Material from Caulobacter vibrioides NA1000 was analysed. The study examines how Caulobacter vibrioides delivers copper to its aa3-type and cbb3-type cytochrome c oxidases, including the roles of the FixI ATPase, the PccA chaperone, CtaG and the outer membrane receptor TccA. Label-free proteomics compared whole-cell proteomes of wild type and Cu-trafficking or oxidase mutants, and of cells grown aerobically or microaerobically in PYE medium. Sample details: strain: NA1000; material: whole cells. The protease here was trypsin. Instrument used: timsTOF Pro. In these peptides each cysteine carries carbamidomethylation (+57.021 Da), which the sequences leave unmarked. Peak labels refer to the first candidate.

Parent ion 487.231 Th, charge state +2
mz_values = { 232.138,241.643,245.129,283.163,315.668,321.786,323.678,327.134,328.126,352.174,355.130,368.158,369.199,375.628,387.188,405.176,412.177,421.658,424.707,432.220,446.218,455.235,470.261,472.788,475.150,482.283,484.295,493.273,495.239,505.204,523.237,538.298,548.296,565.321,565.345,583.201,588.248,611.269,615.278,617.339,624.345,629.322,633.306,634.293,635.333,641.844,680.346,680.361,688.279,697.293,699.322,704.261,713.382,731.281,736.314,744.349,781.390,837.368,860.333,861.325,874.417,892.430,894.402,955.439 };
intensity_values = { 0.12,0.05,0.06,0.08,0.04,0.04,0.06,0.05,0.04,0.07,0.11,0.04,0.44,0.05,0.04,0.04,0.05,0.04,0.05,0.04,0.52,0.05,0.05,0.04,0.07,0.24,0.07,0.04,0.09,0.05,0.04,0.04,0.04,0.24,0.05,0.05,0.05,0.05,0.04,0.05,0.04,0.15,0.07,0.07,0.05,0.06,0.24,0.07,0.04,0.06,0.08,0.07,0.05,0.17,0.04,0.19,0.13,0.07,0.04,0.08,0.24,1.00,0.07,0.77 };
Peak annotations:
mz,ion
232.138,y2
241.643,y4^2+
327.134,b3-H2O
352.174,y3-NH3
369.199,y3
475.150,b4-NH3
482.283,y4
565.321,y5-CH4SO
629.322,y5
680.346,y6-CH4SO
744.349,y6
781.390,y7-CH4SO
Candidate: QTDM(+15.99)LHGR
Confidence in the match: 0.99
Lower-ranked matches: none
Modified residues: oxidation on M4 | Matched intensity: 27% | Backbone bonds with an ion: 5 of 7 | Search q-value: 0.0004 | Protein's organism: Caulobacter vibrioides